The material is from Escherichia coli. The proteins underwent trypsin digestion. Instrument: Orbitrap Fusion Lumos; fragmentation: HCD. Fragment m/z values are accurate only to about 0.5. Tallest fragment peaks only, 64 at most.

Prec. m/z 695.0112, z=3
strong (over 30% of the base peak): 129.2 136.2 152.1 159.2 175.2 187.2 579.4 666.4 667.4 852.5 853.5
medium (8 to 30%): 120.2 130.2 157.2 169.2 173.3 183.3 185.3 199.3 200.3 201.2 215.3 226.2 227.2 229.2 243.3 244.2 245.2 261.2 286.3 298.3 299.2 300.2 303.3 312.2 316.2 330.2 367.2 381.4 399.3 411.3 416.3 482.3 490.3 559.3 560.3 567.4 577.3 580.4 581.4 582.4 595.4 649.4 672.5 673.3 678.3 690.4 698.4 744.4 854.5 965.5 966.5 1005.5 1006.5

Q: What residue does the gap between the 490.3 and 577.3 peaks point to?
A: The gap is 87.0, which matches serine (S), residue mass 87.0.

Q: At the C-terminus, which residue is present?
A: Arginine (R)

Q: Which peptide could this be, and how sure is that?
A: LM[Oxidation]DNSLAEDLLWSYLQR [almost certain]

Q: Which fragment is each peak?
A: [(852.5, "y_6+"), (666.4, "y_5+"), (152.1, "y_2++"), (159.2, "W immonium"), (136.2, "Y immonium"), (853.5, "y_6+ 13C"), (579.4, "y_4+"), (667.4, "y_5+ 13C"), (175.2, "y_1+"), (965.5, "y_7+"), (1005.5, "b_9+"), (416.3, "y_3+"), (966.5, "y_7+ 13C"), (690.4, "b_6+"), (577.3, "b_5+"), (580.4, "y_4+ 13C"), (673.3, "b_6-NH3+"), (399.3, "y_3-NH3+"), (303.3, "y_2+"), (1006.5, "b_9+ 13C"), (649.4, "y_5-NH3+"), (261.2, "b_2+"), (490.3, "b_4+"), (157.2, "y_1-H2O+")]

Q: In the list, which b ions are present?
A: b2, b4, b5, b6 and b9.